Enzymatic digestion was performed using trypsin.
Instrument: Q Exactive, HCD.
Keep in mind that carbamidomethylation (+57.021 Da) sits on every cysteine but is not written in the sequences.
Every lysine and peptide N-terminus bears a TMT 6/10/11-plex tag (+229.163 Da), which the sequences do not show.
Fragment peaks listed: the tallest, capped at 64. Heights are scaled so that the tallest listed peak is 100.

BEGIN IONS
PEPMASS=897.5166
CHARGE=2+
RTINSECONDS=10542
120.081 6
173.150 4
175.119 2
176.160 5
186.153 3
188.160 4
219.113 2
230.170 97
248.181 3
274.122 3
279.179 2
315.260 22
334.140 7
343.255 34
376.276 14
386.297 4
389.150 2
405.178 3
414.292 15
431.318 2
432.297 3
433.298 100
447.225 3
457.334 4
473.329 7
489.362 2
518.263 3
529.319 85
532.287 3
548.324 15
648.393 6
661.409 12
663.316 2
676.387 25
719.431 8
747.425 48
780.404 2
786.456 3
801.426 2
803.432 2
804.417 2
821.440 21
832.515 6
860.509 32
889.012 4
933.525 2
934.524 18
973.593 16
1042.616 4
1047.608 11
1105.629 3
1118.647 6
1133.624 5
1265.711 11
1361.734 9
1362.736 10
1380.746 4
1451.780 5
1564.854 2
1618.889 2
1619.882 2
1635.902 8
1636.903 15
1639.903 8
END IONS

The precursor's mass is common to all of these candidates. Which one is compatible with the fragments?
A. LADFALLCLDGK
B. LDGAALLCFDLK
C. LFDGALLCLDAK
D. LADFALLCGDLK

A

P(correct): 0.99
Peak labels: imm. F at 120.081; internal FA at 219.113; intact tag at 230.170; internal LC at 274.122; a1 at 315.260; internal ADF at 334.140; b1 at 343.255; y1 at 376.276; a2 at 386.297; internal CLD at 389.150; internal ADFA at 405.178; b2 at 414.292; y2 at 433.298; internal DFAL at 447.225; b3 at 529.319; y3 at 548.324; a4 at 648.393; y4 at 661.409; b4 at 676.387; a5 at 719.431; b5 at 747.425; y5-H2O at 803.432; y5-NH3 at 804.417; y5 at 821.440; a6 at 832.515; b6 at 860.509; p-NH3++ at 889.012; y6 at 934.524; b7 at 973.593; y7 at 1047.608; a8 at 1105.629; y8 at 1118.647; b8 at 1133.624; y9 at 1265.711; b10 at 1361.734; y10-H2O at 1362.736; y10 at 1380.746; y11 at 1451.780